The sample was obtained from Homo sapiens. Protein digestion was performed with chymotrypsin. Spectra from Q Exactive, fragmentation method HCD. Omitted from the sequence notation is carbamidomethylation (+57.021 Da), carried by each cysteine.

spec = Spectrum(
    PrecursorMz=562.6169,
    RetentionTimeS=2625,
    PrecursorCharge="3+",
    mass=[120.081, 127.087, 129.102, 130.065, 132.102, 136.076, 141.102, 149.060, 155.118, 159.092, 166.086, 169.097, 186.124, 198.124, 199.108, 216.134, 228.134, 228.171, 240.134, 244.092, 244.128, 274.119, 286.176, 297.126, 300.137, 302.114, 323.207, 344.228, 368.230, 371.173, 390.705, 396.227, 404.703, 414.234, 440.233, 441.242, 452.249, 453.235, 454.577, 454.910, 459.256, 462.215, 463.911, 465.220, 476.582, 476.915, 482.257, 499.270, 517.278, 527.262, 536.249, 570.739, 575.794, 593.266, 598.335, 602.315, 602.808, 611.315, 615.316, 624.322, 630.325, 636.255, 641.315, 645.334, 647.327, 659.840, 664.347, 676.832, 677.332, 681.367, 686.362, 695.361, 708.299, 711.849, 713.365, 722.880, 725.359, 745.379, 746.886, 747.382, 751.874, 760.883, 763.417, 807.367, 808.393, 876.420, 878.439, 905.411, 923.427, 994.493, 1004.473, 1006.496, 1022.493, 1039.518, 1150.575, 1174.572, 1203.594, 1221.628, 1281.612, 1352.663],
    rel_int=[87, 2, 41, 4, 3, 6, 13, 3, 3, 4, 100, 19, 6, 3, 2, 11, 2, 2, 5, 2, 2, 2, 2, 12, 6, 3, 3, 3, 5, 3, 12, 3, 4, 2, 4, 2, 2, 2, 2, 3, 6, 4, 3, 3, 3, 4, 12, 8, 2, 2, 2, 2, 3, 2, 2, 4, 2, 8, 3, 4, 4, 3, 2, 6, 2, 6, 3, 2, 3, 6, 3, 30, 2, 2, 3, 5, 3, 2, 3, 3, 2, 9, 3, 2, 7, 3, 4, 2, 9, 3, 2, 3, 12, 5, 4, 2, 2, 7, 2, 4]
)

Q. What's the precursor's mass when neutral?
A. 1684.829 Da = 3 × (m/z − 1.00728).

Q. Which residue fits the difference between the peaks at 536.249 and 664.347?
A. The spacing comes out at 128.098. That corresponds to lysine (K), residue mass 128.095.

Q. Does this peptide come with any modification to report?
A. No modification to report.

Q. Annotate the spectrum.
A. {"y1+ +F": 166.086, "y2+ +M": 297.126, "y4+ +PA": 465.220, "y5+ +A": 536.249, "y6+ +K": 664.347, "y7+ +V": 763.417, "y8+ +D": 878.439, "b2+ +SK": 216.134, "b3+ +K": 344.228, "b4+ +D": 459.256, "b5+ +W": 645.334, "b6+ +Y": 808.393, "b6++": 404.703, "b7+ +D": 923.427, "b7++": 462.215, "b8+ +V": 1022.493, "b9++ +K": 575.794, "b10+ +A": 1221.628, "b10++": 611.315, "b11++ +P": 659.840, "b12++ +A": 695.361, "b13++ +M": 760.883, "y6-NH3+": 647.327, "b2-H2O+": 198.124, "b2-NH3+": 199.108, "b4-H2O+": 441.242, "b7-H2O+": 905.411, "b8-H2O+": 1004.473, "b10-H2O++": 602.315, "b10-NH3++": 602.808, "b12-H2O++": 686.362, "b13-H2O++": 751.874, "a8+": 994.493, "int(AP-CO)": 141.102, "int(AP)": 169.097, "int(VK)": 228.171, "int(APA)": 240.134, "int(KD)": 244.128, "int(DW-CO)": 274.119, "int(PAM)": 300.137, "int(DW)": 302.114, "int(KAPA)": 368.230, "int(APAM)": 371.173, "int(DVKA)": 414.234, "imm(F)": 120.081, "imm(Y)": 136.076, "imm(W)": 159.092}

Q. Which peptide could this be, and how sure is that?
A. SKKDWYDVKAPAMF, probability 0.99